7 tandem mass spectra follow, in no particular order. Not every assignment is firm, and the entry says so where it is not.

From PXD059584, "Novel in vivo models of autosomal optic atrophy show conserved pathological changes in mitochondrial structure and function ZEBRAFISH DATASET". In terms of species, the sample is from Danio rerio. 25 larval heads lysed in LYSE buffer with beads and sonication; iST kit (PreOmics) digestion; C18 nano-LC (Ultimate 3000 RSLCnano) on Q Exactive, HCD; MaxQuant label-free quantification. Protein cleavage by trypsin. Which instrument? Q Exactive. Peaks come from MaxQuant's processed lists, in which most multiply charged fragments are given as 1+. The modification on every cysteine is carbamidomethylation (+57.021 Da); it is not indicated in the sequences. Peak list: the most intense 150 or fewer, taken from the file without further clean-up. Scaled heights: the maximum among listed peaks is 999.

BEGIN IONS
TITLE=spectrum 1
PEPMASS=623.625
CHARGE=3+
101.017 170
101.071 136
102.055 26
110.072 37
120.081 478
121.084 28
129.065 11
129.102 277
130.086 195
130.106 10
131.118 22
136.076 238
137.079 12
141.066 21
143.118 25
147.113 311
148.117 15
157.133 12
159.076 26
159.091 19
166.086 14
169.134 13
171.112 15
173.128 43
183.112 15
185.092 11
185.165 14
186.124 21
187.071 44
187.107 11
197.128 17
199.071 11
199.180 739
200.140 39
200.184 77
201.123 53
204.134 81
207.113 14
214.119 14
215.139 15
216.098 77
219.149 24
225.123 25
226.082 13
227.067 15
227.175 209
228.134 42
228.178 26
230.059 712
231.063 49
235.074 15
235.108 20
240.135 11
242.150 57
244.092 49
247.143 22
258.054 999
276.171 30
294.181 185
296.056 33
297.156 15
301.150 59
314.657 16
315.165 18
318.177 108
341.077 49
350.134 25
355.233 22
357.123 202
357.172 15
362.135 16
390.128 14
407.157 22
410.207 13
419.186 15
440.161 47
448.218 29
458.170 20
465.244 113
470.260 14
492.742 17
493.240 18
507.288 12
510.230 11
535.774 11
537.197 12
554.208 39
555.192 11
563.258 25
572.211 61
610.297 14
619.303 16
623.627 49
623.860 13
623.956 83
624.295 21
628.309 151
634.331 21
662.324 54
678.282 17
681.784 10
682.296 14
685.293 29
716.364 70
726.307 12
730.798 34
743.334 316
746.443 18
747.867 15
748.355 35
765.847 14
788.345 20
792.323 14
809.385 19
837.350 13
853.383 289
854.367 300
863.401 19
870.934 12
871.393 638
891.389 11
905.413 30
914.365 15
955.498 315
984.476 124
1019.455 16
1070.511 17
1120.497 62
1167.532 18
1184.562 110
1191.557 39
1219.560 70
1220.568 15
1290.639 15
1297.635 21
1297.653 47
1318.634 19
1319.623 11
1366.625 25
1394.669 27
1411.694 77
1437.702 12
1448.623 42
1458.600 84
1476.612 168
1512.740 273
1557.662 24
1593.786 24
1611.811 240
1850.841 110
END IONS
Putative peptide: no peptide assigned

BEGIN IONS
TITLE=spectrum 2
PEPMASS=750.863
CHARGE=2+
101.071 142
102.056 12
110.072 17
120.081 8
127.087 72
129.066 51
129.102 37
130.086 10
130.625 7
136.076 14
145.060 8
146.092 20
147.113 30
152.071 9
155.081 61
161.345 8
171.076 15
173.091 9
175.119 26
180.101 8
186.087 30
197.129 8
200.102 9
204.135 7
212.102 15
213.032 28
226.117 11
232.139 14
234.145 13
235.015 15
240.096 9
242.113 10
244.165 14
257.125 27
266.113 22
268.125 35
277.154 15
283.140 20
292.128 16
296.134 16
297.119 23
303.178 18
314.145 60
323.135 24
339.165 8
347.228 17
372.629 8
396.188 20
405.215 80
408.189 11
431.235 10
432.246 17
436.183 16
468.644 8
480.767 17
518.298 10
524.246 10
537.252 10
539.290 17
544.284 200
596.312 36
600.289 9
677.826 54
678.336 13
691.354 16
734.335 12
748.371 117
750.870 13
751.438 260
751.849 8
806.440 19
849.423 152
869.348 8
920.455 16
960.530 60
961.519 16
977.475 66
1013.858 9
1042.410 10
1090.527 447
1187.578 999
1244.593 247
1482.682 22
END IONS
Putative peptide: unidentified

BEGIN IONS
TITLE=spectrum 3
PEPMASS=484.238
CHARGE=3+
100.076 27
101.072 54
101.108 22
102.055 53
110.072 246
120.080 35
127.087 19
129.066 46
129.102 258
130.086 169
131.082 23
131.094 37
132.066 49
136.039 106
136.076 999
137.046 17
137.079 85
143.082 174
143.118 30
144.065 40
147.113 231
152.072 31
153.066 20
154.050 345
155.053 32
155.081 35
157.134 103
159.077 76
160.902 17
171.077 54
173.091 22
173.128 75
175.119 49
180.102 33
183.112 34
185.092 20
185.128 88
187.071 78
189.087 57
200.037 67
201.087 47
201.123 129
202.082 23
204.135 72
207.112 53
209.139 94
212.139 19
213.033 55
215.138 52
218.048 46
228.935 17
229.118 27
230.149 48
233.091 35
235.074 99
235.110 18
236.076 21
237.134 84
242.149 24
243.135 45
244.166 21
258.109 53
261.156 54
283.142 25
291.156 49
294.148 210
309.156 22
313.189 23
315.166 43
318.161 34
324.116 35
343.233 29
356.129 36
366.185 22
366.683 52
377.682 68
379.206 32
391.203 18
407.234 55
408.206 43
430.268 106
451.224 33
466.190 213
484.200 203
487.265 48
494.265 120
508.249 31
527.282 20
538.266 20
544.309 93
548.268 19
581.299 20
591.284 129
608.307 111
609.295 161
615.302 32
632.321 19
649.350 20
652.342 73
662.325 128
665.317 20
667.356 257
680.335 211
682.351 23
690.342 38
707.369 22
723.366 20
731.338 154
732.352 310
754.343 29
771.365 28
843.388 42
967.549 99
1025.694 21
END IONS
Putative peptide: not identified

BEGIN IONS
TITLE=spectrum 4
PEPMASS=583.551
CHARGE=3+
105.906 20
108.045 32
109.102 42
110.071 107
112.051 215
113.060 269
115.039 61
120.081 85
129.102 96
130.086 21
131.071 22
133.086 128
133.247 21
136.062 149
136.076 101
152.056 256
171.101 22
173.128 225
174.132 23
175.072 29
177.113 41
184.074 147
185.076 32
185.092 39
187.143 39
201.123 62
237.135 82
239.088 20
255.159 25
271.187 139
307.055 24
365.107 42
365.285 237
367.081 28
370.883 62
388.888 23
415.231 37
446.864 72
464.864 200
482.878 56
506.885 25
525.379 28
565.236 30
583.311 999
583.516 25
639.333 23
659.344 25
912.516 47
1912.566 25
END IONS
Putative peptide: no confident match

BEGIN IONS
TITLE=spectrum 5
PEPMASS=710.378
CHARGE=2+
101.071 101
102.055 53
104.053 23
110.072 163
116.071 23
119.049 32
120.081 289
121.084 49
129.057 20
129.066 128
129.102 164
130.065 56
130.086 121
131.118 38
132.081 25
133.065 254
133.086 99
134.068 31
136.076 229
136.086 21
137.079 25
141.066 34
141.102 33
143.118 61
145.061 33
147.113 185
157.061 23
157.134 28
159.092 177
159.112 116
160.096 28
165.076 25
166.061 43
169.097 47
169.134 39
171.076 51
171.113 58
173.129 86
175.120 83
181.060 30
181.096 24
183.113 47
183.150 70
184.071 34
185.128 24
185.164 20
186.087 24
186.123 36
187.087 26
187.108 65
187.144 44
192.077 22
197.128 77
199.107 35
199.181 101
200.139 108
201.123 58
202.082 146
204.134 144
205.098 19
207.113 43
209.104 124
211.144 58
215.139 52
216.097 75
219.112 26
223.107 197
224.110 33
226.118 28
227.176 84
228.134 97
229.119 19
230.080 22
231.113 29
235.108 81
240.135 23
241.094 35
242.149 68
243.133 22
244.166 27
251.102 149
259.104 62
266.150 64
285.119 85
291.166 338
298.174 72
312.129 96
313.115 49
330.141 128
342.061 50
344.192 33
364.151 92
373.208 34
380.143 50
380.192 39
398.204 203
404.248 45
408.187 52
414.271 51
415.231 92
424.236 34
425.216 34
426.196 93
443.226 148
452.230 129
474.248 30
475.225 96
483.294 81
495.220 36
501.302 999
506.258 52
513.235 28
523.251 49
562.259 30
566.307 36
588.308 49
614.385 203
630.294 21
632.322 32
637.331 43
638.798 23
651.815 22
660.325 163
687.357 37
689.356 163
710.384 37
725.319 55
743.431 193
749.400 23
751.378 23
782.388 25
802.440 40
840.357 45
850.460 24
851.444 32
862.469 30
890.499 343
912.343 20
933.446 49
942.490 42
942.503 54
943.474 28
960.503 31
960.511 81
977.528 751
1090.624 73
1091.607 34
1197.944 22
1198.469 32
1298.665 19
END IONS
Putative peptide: no confident match

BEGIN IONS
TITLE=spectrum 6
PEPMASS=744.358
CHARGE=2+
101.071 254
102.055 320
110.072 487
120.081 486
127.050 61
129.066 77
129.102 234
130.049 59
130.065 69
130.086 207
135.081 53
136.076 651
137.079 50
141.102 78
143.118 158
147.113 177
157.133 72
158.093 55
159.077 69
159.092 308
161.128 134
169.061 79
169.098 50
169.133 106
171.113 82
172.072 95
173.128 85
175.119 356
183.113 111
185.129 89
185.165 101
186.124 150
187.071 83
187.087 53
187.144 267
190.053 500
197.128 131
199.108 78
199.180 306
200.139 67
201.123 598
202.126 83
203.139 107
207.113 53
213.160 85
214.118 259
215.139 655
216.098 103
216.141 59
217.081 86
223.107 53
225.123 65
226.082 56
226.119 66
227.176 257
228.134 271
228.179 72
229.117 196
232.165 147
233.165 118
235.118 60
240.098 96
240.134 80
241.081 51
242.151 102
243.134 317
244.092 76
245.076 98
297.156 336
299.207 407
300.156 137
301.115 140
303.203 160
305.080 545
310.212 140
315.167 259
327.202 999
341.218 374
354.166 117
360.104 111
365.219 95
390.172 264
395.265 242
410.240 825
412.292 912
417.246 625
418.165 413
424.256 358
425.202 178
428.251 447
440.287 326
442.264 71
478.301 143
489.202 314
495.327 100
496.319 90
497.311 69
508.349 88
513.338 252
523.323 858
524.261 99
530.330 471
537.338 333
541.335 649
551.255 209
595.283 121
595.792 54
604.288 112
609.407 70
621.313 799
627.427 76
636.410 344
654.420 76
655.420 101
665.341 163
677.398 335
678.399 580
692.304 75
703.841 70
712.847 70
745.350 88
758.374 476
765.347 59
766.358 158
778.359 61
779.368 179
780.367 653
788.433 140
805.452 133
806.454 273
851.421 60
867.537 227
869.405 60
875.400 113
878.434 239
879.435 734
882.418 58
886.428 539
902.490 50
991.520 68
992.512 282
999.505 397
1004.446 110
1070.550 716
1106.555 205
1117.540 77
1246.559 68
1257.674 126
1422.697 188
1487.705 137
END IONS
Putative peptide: unknown

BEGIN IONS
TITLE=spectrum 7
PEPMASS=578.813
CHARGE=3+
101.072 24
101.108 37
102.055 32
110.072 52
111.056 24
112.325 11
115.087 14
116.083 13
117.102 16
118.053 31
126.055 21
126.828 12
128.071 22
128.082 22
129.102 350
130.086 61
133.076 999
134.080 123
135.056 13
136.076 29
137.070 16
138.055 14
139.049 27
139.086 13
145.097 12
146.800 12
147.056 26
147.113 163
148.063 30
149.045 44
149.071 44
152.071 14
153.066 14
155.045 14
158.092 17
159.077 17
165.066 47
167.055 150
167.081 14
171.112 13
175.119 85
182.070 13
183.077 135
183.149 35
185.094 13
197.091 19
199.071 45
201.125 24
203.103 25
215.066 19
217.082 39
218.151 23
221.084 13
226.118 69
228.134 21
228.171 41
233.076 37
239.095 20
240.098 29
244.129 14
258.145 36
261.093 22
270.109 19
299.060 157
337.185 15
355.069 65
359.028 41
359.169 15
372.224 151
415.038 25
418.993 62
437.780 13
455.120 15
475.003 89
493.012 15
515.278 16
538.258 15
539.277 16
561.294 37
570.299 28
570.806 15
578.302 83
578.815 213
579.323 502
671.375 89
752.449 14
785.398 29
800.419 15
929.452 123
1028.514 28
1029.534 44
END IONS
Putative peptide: unknown